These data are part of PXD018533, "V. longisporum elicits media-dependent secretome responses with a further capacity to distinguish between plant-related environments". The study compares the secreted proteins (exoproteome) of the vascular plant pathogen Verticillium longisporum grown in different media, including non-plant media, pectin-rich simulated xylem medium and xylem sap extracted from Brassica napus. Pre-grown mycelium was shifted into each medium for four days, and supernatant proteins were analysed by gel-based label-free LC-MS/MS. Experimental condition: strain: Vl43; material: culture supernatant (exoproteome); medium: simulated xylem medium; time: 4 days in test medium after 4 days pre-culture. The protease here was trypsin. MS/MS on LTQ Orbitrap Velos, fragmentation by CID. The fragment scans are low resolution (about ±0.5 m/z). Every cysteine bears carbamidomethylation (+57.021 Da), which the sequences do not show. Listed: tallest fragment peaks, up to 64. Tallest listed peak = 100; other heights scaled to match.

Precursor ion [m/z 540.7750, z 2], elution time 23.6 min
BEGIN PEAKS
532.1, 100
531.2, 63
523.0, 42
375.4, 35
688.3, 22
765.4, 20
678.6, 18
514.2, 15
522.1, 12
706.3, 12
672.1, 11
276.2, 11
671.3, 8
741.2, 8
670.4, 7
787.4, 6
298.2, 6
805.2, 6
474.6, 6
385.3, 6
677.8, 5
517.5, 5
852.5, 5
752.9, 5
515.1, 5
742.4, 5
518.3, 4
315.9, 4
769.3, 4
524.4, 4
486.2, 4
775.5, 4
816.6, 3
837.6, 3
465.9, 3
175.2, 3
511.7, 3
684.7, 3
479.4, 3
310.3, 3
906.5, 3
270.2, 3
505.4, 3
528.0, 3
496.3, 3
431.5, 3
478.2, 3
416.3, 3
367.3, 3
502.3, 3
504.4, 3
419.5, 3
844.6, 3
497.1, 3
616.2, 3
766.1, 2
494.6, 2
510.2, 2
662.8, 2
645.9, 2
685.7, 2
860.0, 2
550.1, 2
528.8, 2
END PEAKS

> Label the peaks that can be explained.
m/z 175.2: y1
m/z 276.2: y2
m/z 298.2: b5-H2O
m/z 375.4: y3
m/z 385.3: b6-H2O
m/z 531.2: y5
m/z 532.1: p-H2O^2+
m/z 550.1: b7
m/z 678.6: y6
m/z 688.3: b9-H2O
m/z 706.3: b9
m/z 765.4: y7
m/z 787.4: b10-H2O
m/z 852.5: y8
m/z 906.5: b11

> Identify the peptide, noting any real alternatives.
{"GGGGSSFGVVTR": 0.99}